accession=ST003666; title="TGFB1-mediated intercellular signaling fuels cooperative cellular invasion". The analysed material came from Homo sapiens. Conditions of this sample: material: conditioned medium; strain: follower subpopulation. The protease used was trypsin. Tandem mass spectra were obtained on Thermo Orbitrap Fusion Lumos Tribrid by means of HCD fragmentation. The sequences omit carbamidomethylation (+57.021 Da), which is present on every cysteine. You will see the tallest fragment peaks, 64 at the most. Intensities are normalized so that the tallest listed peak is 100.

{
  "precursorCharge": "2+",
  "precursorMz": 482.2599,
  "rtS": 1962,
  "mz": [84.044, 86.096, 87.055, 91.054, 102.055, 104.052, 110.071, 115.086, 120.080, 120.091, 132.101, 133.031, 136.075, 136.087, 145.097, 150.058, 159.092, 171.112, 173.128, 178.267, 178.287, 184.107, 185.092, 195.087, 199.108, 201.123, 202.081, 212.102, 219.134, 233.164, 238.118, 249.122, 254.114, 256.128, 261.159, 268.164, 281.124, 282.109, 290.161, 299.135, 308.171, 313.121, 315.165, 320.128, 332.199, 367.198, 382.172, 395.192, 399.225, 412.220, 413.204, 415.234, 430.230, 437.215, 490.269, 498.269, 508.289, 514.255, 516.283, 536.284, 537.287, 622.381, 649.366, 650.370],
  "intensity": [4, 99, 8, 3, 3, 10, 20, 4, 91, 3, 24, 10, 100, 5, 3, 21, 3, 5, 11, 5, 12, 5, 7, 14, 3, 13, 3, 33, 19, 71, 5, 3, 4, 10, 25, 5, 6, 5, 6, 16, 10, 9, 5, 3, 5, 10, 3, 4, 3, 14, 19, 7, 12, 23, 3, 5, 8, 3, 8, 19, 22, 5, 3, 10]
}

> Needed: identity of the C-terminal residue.
L/I, leucine or isoleucine.

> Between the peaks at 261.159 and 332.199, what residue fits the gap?
A difference of 71.040 is observed; it matches alanine (A), residue mass 71.037.

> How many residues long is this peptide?
Residue count: 9.

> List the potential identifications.
1. FLATTPNSL (0.98)

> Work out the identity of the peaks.
* 86.096 = imm. L/I
* 87.055 = imm. N
* 120.080 = imm. F
* 132.101 = y1
* 171.112 = int(TP-CO)
* 184.107 = int(PN-CO)
* 199.108 = int(TP)
* 201.123 = y2-H2O
* 202.081 = int(NS)
* 212.102 = int(PN)
* 219.134 = y2
* 233.164 = a2
* 261.159 = b2
* 281.124 = int(PNS-H2O)
* 299.135 = int(PNS)
* 315.165 = y3-H2O
* 332.199 = b3
* 412.220 = y4-H2O
* 413.204 = y4-NH3
* 415.234 = b4-H2O
* 430.230 = y4
* 514.255 = y5-NH3
* 516.283 = b5-H2O

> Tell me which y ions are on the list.
y1, y2 and y4.

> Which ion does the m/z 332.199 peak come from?
The m/z 332.199 peak is b3, meaning the first 3 residues (FLA), charge 1+.